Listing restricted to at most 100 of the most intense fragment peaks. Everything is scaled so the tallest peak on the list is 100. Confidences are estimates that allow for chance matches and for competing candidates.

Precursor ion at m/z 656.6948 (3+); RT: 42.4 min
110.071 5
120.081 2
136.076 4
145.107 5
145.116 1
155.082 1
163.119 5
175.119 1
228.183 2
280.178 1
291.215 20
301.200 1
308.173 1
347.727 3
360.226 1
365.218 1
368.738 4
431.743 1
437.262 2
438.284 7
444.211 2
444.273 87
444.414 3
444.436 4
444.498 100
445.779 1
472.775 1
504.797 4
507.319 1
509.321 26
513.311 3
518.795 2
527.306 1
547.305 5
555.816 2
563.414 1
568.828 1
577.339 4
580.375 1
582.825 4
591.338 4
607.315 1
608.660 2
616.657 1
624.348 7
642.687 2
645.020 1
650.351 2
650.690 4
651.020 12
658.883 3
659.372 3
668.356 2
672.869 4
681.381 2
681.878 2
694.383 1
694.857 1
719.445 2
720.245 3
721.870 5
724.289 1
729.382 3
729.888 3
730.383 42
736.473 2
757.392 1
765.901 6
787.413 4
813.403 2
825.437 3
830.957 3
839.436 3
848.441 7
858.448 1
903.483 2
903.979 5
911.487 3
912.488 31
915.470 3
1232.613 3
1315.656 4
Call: (itraq4)-YK(itraq4)RPGYGAYDAFK(itraq4)
Match probability: 99%
Modified residues: an iTRAQ 4-plex tag on the N-terminus, an iTRAQ 4-plex tag on K2 and an iTRAQ 4-plex tag on K13
Matched intensity: 37%
Cleavages seen: 11 of 12
Observed mass: 1967.063 Da
Identified fragments: Imm-F (120.081), Imm-Y (136.076), a1 (280.178), y1 (291.215), b1 (308.173), b3-NH3^2 (360.226), b3^2 (368.738), b5-NH3^2 (437.262), y2 (438.284), b5^2 (445.779), y3 (509.321), b6-NH3^2 (518.795), b6^2 (527.306), b7-NH3^2 (547.305), b7^2 (555.816), b2 (580.375), b8-NH3^2 (582.825), b8^2 (591.338), y4 (624.348), precursor-H2O^3 (650.690), precursor-NH3^3 (651.020), b9^2 (672.869), y11^2 (694.857), b3-NH3 (719.445), b10-NH3^2 (721.870), b10^2 (730.383), b3 (736.473), b11-NH3^2 (757.392), b11^2 (765.901), y5 (787.413), y12^2 (830.957), b12^2 (839.436), y6 (858.448), y7 (915.470), y10 (1232.613)

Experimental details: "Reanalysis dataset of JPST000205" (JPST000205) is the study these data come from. Taxon: Homo sapiens. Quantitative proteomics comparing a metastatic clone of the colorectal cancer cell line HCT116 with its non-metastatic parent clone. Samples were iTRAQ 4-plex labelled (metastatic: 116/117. Sample conditions: strain: HCT116; material: cells; health: colorectal cancer; itraq mix: metastatic clone (116, 117) vs non-metastatic parent clone (114, 115). The peptides come from proteins digested with trypsin. Instrument: LTQ Orbitrap Velos.